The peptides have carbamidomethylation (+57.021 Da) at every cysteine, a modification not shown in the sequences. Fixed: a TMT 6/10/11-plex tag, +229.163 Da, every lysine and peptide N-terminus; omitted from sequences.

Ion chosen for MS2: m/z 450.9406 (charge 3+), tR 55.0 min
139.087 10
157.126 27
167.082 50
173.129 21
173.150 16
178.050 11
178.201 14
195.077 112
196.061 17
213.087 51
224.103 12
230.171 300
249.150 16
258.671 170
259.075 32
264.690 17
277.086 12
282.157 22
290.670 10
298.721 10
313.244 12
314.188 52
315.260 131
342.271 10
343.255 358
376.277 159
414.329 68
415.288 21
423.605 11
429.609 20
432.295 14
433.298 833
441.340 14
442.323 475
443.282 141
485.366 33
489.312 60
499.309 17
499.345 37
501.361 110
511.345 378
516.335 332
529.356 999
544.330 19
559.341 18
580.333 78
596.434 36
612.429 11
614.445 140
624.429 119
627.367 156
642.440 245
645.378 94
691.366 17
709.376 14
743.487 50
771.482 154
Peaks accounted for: 376.277 y1, 433.298 y2, 580.333 y3, 290.670 y3++, 709.376 y4, 343.255 b1, 442.323 b2, 529.356 b3, 642.440 b4, 771.482 b5, 415.288 y2-H2O, 516.335 y3-CH4SO, 258.671 y3-CH4SO++, 282.157 y3-NH3++, 645.378 y4-CH4SO, 691.366 y4-H2O, 511.345 b3-H2O, 624.429 b4-H2O, 315.260 a1, 414.329 a2, 501.361 a3, 614.445 a4, 743.487 a5, 429.609 precursor-CH4SO+++, 259.075 internal EM(ox)-H2O, 277.086 internal EM(ox), 230.171 tag ion
Possible identities:
1) LVSLEM(ox)GK	almost certain
PTMs: oxidation on M6
Mass error: +0.4 ppm
Intensity explained: 84%
Protein match: Alpha-aminoadipic semialdehyde dehydrogenase (Aldh7a1, Q9DBF1)
Location: 131-138
Stretches of unproven order: none

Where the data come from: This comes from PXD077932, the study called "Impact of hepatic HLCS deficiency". Taxon: Mus musculus. Sample conditions: run type: fraction series; material: liver; genotype: Hlcs floxed; time: 24 h fasted; tmt mix: eGFP-injected control and iCre-injected Hlcs liver knockout; fraction: 9. Enzymatic digestion was performed using trypsin. These are HCD spectra acquired on Orbitrap Fusion Lumos.